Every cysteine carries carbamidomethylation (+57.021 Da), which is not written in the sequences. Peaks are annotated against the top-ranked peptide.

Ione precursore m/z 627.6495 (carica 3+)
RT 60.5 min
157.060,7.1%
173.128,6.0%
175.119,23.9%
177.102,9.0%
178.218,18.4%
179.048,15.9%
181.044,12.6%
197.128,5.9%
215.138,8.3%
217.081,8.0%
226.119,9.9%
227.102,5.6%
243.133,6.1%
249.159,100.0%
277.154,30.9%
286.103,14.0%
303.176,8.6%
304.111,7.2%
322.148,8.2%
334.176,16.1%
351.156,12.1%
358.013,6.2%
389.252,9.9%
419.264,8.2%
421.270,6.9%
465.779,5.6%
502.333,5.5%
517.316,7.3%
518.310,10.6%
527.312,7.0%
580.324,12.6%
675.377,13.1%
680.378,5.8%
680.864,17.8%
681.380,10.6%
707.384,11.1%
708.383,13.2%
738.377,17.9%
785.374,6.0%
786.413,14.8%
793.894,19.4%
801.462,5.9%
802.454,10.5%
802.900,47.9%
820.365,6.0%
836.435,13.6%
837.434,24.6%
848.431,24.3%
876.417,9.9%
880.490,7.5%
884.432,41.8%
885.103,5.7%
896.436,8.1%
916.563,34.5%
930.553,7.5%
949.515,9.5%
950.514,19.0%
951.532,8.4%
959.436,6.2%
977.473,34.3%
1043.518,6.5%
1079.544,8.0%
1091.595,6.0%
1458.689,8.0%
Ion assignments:
389.252: y(3) +NKK
502.333: y(4) +I
802.454: y(6) +NW
930.553: y(7) +K
465.779: y(7)++
680.864: y(11)++
738.377: y(12)++ +D
802.900: y(13)++ +E
884.432: y(14)++ +Y
277.154: b(2) +LY
793.894: y(13)-H2O++
249.159: a(2)
Likeliest peptide: LYEDSDDLKNWINKK
Estimated confidence: high
Mods: none; Chemical formula: C84H129N21O28; Mass error: -2.6 ppm; Intensity explained: 35%; Bond coverage: 8 of 14; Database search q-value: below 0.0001; From protein: Spectrin alpha chain, erythrocytic 1 (SPTA1, P02549); Residues: 587-601; Measured neutral mass: 1879.927 Da

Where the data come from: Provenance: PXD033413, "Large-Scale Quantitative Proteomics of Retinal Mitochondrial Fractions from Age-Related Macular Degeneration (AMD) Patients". Sample from Homo sapiens. Sample conditions: material: retinal pigment epithelium, organelle-enriched fraction; clinical group: early AMD (Minnesota Grading System stage 2). The proteins had been digested by trypsin. The mass spectrometer used for acquisition was Orbitrap Fusion Lumos.